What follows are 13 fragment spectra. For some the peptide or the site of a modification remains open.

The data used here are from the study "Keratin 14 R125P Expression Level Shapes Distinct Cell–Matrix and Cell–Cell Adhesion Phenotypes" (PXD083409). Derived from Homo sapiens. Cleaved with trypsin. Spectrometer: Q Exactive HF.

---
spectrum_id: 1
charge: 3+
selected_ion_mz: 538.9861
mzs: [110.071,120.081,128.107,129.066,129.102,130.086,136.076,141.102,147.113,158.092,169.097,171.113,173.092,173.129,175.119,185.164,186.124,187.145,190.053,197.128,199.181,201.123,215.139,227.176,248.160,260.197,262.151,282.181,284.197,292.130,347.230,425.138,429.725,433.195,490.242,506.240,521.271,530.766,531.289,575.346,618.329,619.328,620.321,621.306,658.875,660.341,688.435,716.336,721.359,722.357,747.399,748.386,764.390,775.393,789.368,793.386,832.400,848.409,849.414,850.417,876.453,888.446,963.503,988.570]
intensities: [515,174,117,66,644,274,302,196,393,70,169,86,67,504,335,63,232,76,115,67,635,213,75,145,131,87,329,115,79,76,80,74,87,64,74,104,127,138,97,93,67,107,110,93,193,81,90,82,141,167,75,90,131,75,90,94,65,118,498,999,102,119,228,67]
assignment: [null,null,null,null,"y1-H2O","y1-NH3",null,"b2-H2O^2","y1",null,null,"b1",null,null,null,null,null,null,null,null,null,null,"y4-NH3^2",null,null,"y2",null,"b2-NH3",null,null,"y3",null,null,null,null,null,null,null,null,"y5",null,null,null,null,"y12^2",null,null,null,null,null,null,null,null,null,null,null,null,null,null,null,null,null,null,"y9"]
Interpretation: [Carbamidomethyl]-LKSLQGDKLEVSLK [very low, 25%]; else LK[Carbamidomethyl]SLQGDKLEVSLK [very low, 15%]

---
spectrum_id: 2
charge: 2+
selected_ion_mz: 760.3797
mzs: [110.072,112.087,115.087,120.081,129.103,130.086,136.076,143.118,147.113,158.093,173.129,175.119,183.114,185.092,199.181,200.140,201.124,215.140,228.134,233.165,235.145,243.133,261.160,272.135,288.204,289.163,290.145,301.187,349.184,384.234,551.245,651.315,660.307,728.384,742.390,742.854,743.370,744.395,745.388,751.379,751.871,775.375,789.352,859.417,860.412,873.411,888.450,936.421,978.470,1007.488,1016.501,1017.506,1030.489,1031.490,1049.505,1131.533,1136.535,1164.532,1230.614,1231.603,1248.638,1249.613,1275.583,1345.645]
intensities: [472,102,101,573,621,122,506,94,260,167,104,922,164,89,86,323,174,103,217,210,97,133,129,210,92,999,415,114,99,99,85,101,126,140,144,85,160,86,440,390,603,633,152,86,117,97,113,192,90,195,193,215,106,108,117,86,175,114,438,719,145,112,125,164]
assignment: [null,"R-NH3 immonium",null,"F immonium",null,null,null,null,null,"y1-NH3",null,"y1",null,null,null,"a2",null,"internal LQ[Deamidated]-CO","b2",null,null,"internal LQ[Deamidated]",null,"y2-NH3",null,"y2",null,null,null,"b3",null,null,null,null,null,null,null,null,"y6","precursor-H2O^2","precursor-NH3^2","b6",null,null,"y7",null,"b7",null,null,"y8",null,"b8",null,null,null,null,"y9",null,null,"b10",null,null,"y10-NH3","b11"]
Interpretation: NLREFDLQ[Deamidated]VDNR [high, 85%]; else NLREFDLQVDN[Deamidated]R [very low, 10%]

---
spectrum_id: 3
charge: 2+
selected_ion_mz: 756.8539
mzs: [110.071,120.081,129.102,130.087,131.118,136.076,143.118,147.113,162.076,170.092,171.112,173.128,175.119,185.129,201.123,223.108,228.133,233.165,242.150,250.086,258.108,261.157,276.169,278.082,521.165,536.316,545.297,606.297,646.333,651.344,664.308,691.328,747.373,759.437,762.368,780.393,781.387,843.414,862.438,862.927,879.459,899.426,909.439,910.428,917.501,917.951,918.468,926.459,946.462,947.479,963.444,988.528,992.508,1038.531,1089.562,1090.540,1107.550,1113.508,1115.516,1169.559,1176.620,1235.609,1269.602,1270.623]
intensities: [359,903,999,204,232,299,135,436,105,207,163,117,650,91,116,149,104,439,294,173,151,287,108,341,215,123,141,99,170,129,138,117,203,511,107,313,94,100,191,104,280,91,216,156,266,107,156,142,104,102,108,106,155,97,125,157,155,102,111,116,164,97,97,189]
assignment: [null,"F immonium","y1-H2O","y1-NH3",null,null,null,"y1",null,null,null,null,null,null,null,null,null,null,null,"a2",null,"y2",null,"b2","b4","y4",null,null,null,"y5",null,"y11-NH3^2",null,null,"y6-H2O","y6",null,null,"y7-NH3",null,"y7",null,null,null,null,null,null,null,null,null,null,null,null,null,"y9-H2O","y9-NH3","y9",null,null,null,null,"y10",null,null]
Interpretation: NM[Dioxidation]QDLVEDFKNK [high, 85%]

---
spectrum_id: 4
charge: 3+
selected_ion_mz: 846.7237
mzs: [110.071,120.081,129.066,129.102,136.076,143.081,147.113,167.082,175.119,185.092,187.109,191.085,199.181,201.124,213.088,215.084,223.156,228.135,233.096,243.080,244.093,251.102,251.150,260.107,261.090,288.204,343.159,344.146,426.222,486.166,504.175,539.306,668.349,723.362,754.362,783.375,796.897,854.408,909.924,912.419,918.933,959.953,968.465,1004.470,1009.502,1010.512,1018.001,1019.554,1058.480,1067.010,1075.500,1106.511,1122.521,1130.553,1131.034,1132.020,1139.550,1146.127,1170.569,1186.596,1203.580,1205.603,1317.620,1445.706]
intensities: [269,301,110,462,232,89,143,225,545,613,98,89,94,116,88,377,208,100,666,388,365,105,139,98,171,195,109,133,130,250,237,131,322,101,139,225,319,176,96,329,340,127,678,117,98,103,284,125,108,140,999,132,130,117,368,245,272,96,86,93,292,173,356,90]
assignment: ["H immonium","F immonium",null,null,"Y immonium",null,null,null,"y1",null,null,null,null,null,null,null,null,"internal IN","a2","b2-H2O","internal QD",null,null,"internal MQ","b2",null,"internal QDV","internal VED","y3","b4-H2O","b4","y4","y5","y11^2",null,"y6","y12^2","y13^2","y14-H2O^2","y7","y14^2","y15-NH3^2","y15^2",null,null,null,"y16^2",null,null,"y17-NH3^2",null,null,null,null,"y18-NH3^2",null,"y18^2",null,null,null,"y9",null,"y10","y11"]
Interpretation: [Acetyl]-SMQDVVEDFKNKYEDEINHR [moderate, 80%]

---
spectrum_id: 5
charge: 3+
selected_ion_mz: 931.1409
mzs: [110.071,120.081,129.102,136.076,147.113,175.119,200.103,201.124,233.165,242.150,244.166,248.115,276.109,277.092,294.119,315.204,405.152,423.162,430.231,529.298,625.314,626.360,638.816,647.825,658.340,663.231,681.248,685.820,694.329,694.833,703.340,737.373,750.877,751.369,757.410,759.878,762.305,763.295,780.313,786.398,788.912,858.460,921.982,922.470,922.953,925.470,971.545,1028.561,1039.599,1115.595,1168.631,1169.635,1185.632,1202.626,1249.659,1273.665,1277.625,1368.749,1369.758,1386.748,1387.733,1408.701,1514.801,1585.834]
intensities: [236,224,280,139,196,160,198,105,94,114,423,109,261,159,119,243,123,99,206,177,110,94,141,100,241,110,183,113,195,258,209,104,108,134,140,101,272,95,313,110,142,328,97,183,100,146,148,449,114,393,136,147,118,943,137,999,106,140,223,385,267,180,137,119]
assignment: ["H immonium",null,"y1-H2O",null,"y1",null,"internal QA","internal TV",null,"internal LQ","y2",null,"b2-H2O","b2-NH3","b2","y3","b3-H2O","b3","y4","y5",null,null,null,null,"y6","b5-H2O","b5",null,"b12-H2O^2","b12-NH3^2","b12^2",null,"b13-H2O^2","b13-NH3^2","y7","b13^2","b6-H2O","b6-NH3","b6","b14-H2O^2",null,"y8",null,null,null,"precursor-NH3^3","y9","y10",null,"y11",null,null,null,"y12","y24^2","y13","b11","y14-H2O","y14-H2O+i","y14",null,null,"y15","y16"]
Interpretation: [Acetyl]-NHEEEVKGLQAQIASSGLTVEVDAPK [high, 90%]

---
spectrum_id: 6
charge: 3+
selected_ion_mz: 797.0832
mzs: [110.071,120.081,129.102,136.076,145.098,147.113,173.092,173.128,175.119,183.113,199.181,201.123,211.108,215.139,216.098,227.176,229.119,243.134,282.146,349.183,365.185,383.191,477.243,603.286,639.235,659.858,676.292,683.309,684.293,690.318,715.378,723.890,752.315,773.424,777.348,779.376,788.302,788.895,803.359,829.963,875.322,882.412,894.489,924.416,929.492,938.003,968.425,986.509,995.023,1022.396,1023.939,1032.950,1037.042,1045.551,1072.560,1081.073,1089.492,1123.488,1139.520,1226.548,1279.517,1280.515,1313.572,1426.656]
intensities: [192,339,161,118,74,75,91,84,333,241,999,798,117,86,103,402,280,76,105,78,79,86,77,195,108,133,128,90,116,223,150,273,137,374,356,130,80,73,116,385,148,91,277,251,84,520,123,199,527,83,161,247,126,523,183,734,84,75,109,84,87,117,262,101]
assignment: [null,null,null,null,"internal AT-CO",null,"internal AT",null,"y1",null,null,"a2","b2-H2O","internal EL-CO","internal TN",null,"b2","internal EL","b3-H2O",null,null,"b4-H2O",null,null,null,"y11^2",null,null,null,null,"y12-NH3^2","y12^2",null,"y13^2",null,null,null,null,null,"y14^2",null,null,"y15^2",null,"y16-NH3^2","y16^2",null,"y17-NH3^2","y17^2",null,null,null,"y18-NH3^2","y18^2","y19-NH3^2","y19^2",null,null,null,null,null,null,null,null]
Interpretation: EVATNSELVQSGK[Carbamidomethyl]SEISELRR [moderate, 70%]

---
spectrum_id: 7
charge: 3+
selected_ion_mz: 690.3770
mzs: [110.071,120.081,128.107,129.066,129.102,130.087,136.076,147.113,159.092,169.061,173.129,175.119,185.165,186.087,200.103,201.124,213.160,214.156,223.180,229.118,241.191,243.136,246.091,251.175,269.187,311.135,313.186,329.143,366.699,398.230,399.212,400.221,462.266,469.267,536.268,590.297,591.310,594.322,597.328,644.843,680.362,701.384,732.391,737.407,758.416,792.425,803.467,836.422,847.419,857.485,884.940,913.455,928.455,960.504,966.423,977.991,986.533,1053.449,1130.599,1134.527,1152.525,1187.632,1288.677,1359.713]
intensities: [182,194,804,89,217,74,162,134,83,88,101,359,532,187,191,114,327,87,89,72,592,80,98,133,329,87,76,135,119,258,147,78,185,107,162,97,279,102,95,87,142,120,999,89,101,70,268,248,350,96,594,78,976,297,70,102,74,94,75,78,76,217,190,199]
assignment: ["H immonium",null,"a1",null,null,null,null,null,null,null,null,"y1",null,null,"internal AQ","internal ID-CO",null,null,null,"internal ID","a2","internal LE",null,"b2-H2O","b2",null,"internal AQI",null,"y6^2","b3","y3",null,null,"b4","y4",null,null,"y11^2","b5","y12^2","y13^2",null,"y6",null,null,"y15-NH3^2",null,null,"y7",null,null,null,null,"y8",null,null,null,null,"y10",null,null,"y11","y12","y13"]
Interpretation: [Acetyl]-LLEAQIATGGIIDPVHSHR [high, 85%]

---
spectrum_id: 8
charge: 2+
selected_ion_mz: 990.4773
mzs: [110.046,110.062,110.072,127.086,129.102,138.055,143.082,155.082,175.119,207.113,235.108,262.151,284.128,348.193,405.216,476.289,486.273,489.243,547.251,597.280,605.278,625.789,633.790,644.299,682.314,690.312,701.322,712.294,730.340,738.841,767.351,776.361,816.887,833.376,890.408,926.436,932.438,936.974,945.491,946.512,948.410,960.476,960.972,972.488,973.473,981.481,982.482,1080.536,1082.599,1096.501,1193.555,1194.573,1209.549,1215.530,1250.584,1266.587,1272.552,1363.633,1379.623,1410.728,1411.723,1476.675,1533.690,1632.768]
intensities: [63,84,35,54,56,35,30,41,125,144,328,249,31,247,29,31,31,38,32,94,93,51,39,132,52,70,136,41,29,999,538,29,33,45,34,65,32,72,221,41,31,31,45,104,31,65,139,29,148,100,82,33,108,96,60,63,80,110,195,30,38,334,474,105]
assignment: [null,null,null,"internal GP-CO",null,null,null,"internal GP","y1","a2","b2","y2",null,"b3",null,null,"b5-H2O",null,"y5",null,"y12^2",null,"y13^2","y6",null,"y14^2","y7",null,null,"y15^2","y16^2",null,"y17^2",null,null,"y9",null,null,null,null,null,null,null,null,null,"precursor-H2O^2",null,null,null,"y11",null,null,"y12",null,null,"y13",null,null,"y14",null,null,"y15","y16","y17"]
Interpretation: SFIVGPP[Oxidation]GP[Oxidation]P[Oxidation]GPQGPP[Oxidation]GDSR [low, 60%]; else SFIVGP[Oxidation]P[Oxidation]GPP[Oxidation]GPQGPP[Oxidation]GDSR [very low, 15%]

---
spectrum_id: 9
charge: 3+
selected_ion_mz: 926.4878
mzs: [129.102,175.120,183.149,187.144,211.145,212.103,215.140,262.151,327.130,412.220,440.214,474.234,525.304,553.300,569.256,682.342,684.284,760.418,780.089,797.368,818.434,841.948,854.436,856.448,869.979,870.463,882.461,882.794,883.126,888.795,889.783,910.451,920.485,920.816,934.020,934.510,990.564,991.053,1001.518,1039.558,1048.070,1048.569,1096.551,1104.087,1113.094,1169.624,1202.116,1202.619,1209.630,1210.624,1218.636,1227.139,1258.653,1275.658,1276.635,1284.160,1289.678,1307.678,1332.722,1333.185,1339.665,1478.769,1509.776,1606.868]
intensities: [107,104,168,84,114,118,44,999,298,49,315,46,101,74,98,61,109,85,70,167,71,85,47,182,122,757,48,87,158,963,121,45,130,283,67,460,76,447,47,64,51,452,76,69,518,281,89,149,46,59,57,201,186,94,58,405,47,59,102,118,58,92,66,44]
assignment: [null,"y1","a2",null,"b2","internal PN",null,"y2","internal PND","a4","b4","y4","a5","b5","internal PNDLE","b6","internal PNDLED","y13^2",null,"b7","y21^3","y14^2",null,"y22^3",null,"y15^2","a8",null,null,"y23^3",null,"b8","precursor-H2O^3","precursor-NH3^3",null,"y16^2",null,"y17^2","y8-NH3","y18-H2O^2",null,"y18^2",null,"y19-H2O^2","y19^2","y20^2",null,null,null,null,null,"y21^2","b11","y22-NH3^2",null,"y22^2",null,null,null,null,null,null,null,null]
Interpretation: LPNDLEDLKGYTSLSLFLQRPN[Deamidated]SR [very high, 98%]

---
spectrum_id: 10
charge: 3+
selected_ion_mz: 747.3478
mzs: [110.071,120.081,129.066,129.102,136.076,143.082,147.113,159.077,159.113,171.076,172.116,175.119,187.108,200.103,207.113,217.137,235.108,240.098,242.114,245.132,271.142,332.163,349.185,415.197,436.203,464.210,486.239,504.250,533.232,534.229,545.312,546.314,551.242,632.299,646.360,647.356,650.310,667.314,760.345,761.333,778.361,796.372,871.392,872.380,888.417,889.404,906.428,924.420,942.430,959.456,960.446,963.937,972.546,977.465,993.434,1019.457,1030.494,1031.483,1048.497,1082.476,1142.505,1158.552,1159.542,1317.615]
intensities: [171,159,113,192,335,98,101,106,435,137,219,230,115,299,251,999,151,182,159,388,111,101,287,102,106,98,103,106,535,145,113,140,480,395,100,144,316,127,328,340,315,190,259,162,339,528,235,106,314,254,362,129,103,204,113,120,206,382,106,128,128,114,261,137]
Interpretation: no peptide assigned

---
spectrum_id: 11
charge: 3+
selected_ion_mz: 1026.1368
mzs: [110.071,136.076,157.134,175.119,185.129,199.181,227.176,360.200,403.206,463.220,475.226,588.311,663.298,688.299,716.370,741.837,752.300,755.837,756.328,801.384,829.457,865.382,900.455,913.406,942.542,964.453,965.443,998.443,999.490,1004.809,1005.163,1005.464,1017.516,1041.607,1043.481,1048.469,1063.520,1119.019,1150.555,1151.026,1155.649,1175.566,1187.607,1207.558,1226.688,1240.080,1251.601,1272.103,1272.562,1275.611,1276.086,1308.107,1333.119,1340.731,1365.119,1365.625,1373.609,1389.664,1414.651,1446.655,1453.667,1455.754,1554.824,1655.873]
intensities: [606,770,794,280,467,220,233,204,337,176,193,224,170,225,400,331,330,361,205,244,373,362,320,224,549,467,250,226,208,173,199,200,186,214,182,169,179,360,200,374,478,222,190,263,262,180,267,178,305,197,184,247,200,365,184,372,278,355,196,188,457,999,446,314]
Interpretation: none found

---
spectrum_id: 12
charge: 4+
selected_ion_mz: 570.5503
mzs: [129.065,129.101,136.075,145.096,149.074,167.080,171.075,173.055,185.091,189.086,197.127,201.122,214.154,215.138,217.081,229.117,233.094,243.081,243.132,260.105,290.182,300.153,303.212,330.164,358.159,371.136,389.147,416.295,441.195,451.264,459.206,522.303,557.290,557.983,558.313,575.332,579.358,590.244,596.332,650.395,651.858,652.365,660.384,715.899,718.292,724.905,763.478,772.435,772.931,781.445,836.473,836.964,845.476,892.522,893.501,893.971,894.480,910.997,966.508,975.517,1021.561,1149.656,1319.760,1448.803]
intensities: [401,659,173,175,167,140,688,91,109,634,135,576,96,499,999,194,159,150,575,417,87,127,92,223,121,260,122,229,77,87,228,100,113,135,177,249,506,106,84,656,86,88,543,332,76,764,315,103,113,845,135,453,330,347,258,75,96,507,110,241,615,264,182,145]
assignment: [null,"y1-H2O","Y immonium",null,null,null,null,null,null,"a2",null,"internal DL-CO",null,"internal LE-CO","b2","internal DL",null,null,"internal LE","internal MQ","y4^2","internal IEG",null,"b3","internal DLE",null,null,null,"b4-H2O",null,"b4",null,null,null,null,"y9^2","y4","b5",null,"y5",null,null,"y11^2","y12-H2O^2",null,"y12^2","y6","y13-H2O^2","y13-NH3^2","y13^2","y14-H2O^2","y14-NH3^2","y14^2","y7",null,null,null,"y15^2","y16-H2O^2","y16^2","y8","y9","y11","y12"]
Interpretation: TDLEMQIEGLKEELAYLK[Formyl]K [high, 85%]

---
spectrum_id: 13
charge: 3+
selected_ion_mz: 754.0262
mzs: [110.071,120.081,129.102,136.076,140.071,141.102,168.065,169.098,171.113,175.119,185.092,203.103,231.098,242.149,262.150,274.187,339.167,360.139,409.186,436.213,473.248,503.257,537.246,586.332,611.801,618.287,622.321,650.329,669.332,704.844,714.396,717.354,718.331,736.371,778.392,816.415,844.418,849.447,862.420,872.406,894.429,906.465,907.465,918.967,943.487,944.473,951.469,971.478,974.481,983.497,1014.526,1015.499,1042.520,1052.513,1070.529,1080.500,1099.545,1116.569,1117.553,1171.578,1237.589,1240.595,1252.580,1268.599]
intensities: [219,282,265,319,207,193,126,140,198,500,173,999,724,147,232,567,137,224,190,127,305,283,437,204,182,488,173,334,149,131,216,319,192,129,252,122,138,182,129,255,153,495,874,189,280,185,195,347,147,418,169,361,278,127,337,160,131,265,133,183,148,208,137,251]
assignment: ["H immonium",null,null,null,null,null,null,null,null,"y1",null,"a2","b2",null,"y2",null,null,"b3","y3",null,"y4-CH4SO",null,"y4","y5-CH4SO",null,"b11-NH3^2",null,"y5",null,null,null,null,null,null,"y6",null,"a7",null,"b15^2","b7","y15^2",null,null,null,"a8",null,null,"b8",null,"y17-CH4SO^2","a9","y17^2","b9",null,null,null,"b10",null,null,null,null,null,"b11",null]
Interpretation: TEELNREVAGH[Oxidation]TEQLQM[Oxidation]SR [moderate, 70%]